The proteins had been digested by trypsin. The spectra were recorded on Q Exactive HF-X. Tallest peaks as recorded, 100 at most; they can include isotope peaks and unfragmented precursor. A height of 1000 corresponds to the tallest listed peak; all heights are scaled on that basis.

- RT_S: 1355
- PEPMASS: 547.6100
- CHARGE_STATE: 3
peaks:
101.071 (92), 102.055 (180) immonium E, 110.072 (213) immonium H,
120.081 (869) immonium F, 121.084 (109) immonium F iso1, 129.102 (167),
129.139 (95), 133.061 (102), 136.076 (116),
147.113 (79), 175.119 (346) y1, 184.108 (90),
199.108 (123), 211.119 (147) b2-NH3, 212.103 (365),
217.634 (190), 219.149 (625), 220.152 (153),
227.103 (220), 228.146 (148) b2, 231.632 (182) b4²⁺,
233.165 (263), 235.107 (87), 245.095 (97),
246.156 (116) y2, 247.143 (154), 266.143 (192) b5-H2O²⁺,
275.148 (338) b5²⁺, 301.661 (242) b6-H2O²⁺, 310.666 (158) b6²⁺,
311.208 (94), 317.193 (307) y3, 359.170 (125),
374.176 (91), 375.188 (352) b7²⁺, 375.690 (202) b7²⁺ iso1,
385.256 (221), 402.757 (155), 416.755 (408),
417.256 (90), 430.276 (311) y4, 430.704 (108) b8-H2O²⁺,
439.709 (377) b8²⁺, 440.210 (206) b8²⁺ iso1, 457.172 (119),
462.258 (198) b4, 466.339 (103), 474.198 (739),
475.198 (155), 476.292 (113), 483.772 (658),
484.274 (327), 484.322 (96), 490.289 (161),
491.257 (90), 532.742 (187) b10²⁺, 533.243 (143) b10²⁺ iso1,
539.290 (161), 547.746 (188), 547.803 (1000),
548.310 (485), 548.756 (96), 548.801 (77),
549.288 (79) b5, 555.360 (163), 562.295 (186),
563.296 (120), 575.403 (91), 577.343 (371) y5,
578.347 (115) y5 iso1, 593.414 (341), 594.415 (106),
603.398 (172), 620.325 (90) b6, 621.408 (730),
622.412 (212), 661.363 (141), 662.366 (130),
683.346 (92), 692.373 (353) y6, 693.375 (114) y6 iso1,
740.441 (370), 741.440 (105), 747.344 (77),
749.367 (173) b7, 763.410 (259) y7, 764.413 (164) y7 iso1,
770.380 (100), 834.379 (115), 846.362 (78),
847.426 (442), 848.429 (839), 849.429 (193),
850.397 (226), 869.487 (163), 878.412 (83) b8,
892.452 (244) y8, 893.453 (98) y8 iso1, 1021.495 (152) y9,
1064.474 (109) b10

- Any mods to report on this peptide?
  No modifications to list.

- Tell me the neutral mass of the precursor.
  Neutral mass: 1639.808 Da; formula: (m/z − 1.00728) × 3.

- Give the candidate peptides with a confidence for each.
  ARPHSAEEADFLAAR, 0.99
Looks chimeric with: FVGEVAASSAR [z=2] - b2 247.143, y5 491.257, y6 562.295, y7 661.363, y9 847.426